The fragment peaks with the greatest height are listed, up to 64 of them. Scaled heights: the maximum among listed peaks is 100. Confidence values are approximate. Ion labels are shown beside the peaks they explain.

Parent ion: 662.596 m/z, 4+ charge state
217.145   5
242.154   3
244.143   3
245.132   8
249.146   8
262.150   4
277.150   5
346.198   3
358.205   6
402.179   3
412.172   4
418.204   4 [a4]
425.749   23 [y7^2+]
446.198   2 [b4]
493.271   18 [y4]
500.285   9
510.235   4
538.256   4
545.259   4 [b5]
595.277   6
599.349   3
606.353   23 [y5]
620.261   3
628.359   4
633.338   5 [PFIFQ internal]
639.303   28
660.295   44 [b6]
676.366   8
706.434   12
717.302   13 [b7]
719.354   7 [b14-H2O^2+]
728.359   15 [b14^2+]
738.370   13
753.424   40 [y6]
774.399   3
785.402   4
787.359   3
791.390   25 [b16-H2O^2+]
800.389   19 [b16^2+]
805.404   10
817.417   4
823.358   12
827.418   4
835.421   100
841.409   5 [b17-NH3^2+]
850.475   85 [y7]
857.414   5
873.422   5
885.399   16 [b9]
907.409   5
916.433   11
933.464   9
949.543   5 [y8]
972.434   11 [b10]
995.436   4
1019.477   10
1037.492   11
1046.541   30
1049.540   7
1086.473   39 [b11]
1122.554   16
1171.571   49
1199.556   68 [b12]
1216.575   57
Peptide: SSDRVDGPASNLKQSGVVPFIFQAK
Estimated probability: 99%
Next best: n/a
Formula: C117H187N33O37 | Calculated mass: 2646.3766 Da | Matched intensity: 48% | Protein: Collagen alpha-3(VI) chain (COL6A3, P12111) | Taxon: Homo sapiens | Precursor neutral mass: 2646.355 Da | Order not fixed by the main ion series: S1-R4, P8-A9, K13-Q14, S15-G16, F22-K25

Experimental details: The sample was obtained from Homo sapiens. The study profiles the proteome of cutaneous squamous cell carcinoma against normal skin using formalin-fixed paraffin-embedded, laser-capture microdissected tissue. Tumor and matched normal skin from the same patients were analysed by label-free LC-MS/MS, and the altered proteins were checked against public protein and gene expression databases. Recorded for this sample: material: skin tissue, formalin-fixed paraffin-embedded, laser-capture microdissected; clinical group: cutaneous squamous cell carcinoma tumor. Protease for the digest: trypsin. Instrument used: LTQ Orbitrap.